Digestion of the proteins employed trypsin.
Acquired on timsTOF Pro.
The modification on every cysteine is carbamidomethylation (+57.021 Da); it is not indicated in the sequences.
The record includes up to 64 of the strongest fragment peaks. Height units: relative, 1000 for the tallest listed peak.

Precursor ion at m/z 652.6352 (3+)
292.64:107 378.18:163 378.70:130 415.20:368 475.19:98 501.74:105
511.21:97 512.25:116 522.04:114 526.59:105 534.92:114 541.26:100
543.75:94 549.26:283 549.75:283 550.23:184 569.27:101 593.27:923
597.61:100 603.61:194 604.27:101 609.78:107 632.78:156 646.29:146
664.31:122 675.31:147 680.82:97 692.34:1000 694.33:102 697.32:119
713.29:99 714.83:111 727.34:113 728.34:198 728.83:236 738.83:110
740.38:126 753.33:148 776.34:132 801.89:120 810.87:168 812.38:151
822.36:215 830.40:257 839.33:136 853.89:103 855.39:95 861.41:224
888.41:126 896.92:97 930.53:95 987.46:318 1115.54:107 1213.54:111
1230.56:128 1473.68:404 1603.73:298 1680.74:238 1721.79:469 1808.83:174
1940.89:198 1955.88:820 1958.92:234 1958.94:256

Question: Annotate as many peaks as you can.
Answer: 378.18 y3 +CAK; 593.27 y5 +TN; 692.34 y6 +V; 415.20 y7^2+ +H; 987.46 y9 +GT; 1115.54 y10 +Q; 1230.56 y11 +D; 1473.68 y13 +DK; 1721.79 y15 +TF; 861.41 y15^2+; 1808.83 y16 +S; 632.78 b11^2+; 675.31 y6-NH3; 549.26 y10-H2O^2+; 549.75 y10-NH3^2+; 1213.54 y11-NH3; 728.34 y13-H2O^2+; 728.83 y13-NH3^2+

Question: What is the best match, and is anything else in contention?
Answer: FSTFDKDQGTHVTNCAK (confidence 0.99)